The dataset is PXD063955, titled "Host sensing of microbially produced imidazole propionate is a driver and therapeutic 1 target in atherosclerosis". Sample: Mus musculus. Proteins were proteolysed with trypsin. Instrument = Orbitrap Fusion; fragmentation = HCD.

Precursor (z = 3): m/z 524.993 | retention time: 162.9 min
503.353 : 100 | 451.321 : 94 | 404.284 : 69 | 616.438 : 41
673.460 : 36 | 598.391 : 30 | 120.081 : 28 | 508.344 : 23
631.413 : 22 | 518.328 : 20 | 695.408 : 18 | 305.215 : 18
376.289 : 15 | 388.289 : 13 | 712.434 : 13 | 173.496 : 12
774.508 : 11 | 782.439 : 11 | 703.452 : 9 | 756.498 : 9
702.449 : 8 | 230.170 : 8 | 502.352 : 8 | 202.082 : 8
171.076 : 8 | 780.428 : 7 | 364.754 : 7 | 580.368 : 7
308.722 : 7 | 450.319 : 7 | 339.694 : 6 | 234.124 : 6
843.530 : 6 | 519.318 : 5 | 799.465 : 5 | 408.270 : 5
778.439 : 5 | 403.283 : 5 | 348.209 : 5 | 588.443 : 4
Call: [+304.2071]-VVLGTSNFK[+304.2071]
Chance of being right: 99%
Matched intensity: 73%; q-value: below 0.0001; Source protein: Transferrin receptor protein 1 (Tfrc, Q62351); Residues the ladder does not order: none
Annotation:
503.353 : 100 <b2> | 451.321 : 94 <y1> | 404.284 : 69 <b1> | 616.438 : 41 <b3>
673.460 : 36 <b4> | 598.391 : 30 <y2> | 120.081 : 28 <Imm-F> | 508.344 : 23 <?>
631.413 : 22 <?> | 518.328 : 20 <?> | 695.408 : 18 <y3-NH3> | 305.215 : 18 <cleaved tag>
376.289 : 15 <a1> | 388.289 : 13 <?> | 712.434 : 13 <y3> | 173.496 : 12 <?>
774.508 : 11 <b5> | 782.439 : 11 <y4-NH3> | 703.452 : 9 <?> | 756.498 : 9 <b5-H2O>
702.449 : 8 <?> | 230.170 : 8 <?> | 502.352 : 8 <?> | 202.082 : 8 <int SN>
171.076 : 8 <?> | 780.428 : 7 <?> | 364.754 : 7 <?> | 580.368 : 7 <?>
308.722 : 7 <?> | 450.319 : 7 <?> | 339.694 : 6 <?> | 234.124 : 6 <?>
843.530 : 6 <b6-H2O> | 519.318 : 5 <prec-NH3(3+)> | 799.465 : 5 <y4> | 408.270 : 5 <?>
778.439 : 5 <?> | 403.283 : 5 <?> | 348.209 : 5 <y3-NH3(2+)> | 588.443 : 4 <a3>